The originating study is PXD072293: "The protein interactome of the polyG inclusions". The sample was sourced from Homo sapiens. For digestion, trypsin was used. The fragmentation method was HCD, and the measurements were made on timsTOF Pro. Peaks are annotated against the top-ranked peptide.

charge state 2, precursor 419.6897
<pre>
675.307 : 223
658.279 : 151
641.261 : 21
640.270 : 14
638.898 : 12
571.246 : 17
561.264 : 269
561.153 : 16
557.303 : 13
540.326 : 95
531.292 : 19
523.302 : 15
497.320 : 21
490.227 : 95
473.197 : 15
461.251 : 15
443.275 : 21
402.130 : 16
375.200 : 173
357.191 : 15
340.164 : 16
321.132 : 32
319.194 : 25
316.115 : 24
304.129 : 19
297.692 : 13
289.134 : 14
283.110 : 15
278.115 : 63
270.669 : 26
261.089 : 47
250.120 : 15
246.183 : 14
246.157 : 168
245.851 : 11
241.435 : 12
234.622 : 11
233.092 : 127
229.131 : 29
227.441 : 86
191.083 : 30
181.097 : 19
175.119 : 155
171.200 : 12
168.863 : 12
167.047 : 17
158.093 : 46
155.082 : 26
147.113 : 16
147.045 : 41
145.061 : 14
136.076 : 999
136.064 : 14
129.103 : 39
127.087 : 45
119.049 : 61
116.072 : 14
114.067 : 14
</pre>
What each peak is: 136.076 -> imm(Y), 158.093 -> y1-NH3, 175.119 -> y1, 229.131 -> y2-NH3, 246.157 -> y2, 250.120 -> a2, 261.089 -> b2-NH3, 278.115 -> b2, 316.115 -> int(ADE), 357.191 -> y3-H2O, 375.200 -> y3, 473.197 -> y4-NH3, 490.227 -> y4, 561.264 -> y5, 658.279 -> y6-NH3, 675.307 -> y6
Suggested sequence: YNADEAR (confidence 0.99)
Mods: none
Molecular formula: C34H51N11O14
Bonds covered: 6 of 6
Neutral mass: 837.365 Da